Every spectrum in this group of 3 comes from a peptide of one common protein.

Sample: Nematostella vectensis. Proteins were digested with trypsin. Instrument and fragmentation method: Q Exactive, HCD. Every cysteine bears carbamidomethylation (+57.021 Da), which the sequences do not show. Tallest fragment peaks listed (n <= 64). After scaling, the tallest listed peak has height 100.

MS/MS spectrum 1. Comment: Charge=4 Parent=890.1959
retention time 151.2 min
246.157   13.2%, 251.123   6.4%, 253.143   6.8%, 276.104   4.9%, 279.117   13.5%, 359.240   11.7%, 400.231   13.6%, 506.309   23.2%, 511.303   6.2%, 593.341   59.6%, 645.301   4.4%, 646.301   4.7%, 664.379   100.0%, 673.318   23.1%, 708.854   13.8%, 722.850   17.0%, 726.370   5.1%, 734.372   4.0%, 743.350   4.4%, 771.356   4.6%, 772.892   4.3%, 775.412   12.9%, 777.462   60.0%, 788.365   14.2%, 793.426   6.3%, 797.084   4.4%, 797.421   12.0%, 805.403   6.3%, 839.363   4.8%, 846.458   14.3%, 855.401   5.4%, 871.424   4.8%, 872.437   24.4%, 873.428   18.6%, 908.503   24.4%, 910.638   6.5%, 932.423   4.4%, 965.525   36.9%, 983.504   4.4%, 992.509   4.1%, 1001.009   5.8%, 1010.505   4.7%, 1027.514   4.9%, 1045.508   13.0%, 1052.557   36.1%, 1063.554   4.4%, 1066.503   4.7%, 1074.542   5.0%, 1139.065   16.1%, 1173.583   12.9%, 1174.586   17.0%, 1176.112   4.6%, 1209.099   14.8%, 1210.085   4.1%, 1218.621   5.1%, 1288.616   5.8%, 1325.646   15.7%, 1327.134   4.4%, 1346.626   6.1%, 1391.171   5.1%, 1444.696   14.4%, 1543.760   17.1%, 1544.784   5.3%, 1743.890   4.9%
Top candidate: MFVQSHTTIQDGVVSLKEFEASASGMIASFIAR
ID confidence: near certain
Peak assignments:
246.157   13.2% y2+, 251.123   6.4% a2+, 253.143   6.8% n/a, 276.104   4.9% SGM internal, 279.117   13.5% b2+, 359.240   11.7% y3+, 400.231   13.6% n/a, 506.309   23.2% y4+, 511.303   6.2% n/a, 593.341   59.6% y5+, 645.301   4.4% n/a, 646.301   4.7% n/a, 664.379   100.0% y6+, 673.318   23.1% b12++, 708.854   13.8% n/a, 722.850   17.0% b13++, 726.370   5.1% n/a, 734.372   4.0% n/a, 743.350   4.4% n/a, 771.356   4.6% n/a, 772.892   4.3% n/a, 775.412   12.9% n/a, 777.462   60.0% y7+, 788.365   14.2% n/a, 793.426   6.3% n/a, 797.084   4.4% n/a, 797.421   12.0% n/a, 805.403   6.3% n/a, 839.363   4.8% n/a, 846.458   14.3% n/a, 855.401   5.4% n/a, 871.424   4.8% n/a, 872.437   24.4% b16++, 873.428   18.6% n/a, 908.503   24.4% y8+, 910.638   6.5% n/a, 932.423   4.4% b8+, 965.525   36.9% y9+, 983.504   4.4% n/a, 992.509   4.1% n/a, 1001.009   5.8% b18++, 1010.505   4.7% n/a, 1027.514   4.9% b9-H2O+, 1045.508   13.0% b9+, 1052.557   36.1% y10+, 1063.554   4.4% n/a, 1066.503   4.7% n/a, 1074.542   5.0% b19++, 1139.065   16.1% b20++, 1173.583   12.9% b10+, 1174.586   17.0% b21++, 1176.112   4.6% n/a, 1209.099   14.8% b22-H2O++, 1210.085   4.1% n/a, 1218.621   5.1% n/a, 1288.616   5.8% n/a, 1325.646   15.7% b25++, 1327.134   4.4% n/a, 1346.626   6.1% n/a, 1391.171   5.1% b26++, 1444.696   14.4% b13+, 1543.760   17.1% b14+, 1544.784   5.3% n/a, 1743.890   4.9% b16+

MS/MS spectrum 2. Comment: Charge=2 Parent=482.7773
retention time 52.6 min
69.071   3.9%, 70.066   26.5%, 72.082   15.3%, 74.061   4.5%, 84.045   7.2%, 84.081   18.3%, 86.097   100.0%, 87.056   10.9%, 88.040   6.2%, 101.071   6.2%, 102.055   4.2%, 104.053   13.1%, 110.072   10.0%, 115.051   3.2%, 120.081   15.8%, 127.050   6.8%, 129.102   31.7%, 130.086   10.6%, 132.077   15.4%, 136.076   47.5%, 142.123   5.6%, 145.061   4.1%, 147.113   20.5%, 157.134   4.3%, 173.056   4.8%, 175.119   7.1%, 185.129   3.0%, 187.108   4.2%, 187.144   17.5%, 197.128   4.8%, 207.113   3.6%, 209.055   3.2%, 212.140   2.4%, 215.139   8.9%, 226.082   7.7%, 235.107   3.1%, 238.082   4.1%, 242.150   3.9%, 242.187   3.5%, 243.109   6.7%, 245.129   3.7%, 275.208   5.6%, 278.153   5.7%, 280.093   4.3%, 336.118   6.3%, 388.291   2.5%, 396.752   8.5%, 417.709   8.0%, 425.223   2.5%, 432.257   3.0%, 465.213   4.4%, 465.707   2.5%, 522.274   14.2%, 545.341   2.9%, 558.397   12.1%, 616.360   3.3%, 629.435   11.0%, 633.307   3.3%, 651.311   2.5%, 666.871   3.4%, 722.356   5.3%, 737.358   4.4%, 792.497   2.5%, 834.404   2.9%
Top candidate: GDYAGLLKK
ID confidence: near certain
Peak assignments:
69.071   3.9% n/a, 70.066   26.5% n/a, 72.082   15.3% n/a, 74.061   4.5% n/a, 84.045   7.2% n/a, 84.081   18.3% imm K-NH3, 86.097   100.0% imm L/I, 87.056   10.9% n/a, 88.040   6.2% imm D, 101.071   6.2% n/a, 102.055   4.2% n/a, 104.053   13.1% n/a, 110.072   10.0% n/a, 115.051   3.2% n/a, 120.081   15.8% n/a, 127.050   6.8% n/a, 129.102   31.7% y1-H2O+, 130.086   10.6% y1-NH3+, 132.077   15.4% n/a, 136.076   47.5% imm Y, 142.123   5.6% n/a, 145.061   4.1% a2+, 147.113   20.5% y1+, 157.134   4.3% n/a, 173.056   4.8% b2+, 175.119   7.1% n/a, 185.129   3.0% n/a, 187.108   4.2% n/a, 187.144   17.5% n/a, 197.128   4.8% n/a, 207.113   3.6% n/a, 209.055   3.2% n/a, 212.140   2.4% n/a, 215.139   8.9% n/a, 226.082   7.7% n/a, 235.107   3.1% n/a, 238.082   4.1% n/a, 242.150   3.9% AGL internal, 242.187   3.5% n/a, 243.109   6.7% n/a, 245.129   3.7% n/a, 275.208   5.6% y2+, 278.153   5.7% n/a, 280.093   4.3% n/a, 336.118   6.3% b3+, 388.291   2.5% y3+, 396.752   8.5% y7++, 417.709   8.0% n/a, 425.223   2.5% n/a, 432.257   3.0% n/a, 465.213   4.4% n/a, 465.707   2.5% n/a, 522.274   14.2% n/a, 545.341   2.9% n/a, 558.397   12.1% y5+, 616.360   3.3% n/a, 629.435   11.0% y6+, 633.307   3.3% n/a, 651.311   2.5% n/a, 666.871   3.4% n/a, 722.356   5.3% n/a, 737.358   4.4% n/a, 792.497   2.5% y7+, 834.404   2.9% n/a

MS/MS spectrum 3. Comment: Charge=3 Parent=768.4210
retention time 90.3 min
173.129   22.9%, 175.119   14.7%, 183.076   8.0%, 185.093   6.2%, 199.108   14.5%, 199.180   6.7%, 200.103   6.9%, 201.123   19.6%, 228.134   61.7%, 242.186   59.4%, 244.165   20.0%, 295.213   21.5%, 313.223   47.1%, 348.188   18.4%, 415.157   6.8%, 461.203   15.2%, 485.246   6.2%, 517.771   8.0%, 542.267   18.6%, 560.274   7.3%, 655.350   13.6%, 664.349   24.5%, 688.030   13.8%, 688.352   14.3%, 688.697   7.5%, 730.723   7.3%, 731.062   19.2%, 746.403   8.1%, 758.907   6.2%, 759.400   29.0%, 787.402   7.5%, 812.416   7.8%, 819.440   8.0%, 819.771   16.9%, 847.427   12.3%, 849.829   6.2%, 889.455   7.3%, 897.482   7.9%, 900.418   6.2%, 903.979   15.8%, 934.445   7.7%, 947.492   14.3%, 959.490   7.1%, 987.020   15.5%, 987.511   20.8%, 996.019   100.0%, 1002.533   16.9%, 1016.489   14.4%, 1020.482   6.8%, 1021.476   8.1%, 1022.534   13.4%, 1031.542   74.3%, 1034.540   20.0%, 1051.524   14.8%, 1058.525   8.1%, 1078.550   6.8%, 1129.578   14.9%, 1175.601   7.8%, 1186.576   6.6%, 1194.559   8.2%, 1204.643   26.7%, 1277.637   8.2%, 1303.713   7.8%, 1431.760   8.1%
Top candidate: LKAPSFEVQVGLHELLGHGSGK
ID confidence: near certain
Peak assignments:
173.129   22.9% n/a, 175.119   14.7% n/a, 183.076   8.0% n/a, 185.093   6.2% PS internal, 199.108   14.5% n/a, 199.180   6.7% n/a, 200.103   6.9% n/a, 201.123   19.6% n/a, 228.134   61.7% VQ internal, 242.186   59.4% b2+, 244.165   20.0% n/a, 295.213   21.5% b3-H2O+, 313.223   47.1% b3+, 348.188   18.4% y4+, 415.157   6.8% n/a, 461.203   15.2% PSFE internal, 485.246   6.2% y5+, 517.771   8.0% y10++, 542.267   18.6% y6+, 560.274   7.3% PSFEV internal, 655.350   13.6% y7+, 664.349   24.5% y19+++, 688.030   13.8% y20+++, 688.352   14.3% n/a, 688.697   7.5% n/a, 730.723   7.3% y21+++, 731.062   19.2% n/a, 746.403   8.1% n/a, 758.907   6.2% n/a, 759.400   29.0% n/a, 787.402   7.5% n/a, 812.416   7.8% n/a, 819.440   8.0% n/a, 819.771   16.9% n/a, 847.427   12.3% n/a, 849.829   6.2% n/a, 889.455   7.3% n/a, 897.482   7.9% y9+, 900.418   6.2% n/a, 903.979   15.8% y17++, 934.445   7.7% n/a, 947.492   14.3% y18++, 959.490   7.1% n/a, 987.020   15.5% y19-H2O++, 987.511   20.8% y19-NH3++, 996.019   100.0% y19++, 1002.533   16.9% n/a, 1016.489   14.4% n/a, 1020.482   6.8% n/a, 1021.476   8.1% n/a, 1022.534   13.4% y20-H2O++, 1031.542   74.3% y20++, 1034.540   20.0% y10+, 1051.524   14.8% n/a, 1058.525   8.1% n/a, 1078.550   6.8% n/a, 1129.578   14.9% n/a, 1175.601   7.8% n/a, 1186.576   6.6% n/a, 1194.559   8.2% n/a, 1204.643   26.7% y12+, 1277.637   8.2% n/a, 1303.713   7.8% y13+, 1431.760   8.1% y14+

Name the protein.
Dipeptidyl peptidase 3 (dpp3, A7RZW4).

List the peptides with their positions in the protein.
GDYAGLLKK (260-268), LKAPSFEVQVGLHELLGHGSGK (447-468), MFVQSHTTIQDGVVSLKEFEASASGMIASFIAR (676-708).

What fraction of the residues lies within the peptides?
The protein has 729 residues and they cover 64 of them (9%).